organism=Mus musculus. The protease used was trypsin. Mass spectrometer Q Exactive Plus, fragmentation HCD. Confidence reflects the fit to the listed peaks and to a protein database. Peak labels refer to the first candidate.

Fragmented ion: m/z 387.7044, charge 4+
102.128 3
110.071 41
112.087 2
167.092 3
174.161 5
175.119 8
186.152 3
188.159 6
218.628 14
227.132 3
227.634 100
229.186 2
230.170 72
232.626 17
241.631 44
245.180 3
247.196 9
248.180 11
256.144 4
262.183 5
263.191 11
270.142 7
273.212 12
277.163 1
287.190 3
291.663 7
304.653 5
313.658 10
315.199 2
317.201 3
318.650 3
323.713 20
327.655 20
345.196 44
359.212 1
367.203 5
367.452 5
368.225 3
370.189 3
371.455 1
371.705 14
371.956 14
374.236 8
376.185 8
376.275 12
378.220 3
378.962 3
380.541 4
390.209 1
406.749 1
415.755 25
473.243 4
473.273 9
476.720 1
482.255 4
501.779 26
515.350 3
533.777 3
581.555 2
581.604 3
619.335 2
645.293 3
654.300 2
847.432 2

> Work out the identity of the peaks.
376.275 (y1), 323.713 (y3^2), 374.236 (y4^2), 533.777 (y7^2), 345.196 (b1), 482.255 (b2), 241.631 (b2^2), 270.142 (b3^2), 654.300 (b4), 327.655 (b4^2), 515.350 (y2-17), 315.199 (y3-17^2), 501.779 (y7-64^2), 232.626 (b2-18^2), 318.650 (b4-18^2), 317.201 (a1), 371.705 (prec-64^4), 110.071 (H immonium), 112.087 (R-17 immonium), 230.170 (tag ion), 371.956 (prec-64^4 M+1)

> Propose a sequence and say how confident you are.
1) (+229.16)-DHGDM(+15.99)TNRK(+229.16) - 0.99

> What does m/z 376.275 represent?
The annotation at m/z 376.275 is y1, which stands for the last residue (K), charge 1+.

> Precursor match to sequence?
Computed m/z 387.7055, giving -2.8 ppm error.